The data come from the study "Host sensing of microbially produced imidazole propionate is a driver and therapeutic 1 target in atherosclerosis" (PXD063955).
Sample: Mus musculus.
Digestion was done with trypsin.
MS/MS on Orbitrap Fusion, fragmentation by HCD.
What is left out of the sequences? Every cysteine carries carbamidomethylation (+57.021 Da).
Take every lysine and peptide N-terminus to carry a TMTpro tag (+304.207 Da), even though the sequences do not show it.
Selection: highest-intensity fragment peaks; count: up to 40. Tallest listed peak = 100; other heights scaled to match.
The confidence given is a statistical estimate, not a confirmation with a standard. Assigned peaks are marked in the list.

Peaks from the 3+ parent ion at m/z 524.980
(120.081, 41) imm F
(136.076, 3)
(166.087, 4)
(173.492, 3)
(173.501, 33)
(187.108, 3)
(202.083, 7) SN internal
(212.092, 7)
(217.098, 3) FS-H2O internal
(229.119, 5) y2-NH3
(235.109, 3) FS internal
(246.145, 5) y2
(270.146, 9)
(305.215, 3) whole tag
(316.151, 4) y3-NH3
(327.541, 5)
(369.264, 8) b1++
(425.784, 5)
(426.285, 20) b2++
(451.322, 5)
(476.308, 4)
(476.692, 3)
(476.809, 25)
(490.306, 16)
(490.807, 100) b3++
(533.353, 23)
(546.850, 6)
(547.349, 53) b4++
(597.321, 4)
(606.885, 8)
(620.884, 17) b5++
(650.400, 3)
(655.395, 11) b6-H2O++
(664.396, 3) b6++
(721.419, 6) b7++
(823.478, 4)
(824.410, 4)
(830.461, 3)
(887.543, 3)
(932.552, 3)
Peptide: KNELFSNL
Confidence in the match: 0.99
Share of listed intensity explained: 61%; Backbone bonds with an ion: 7 of 7; Source protein: Na(+)/H(+) exchange regulatory cofactor NHE-RF1 (Nherf1, P70441); Protein's organism: Mus musculus; Observed mass: 1571.918 Da; Order not fixed by the main ion series: none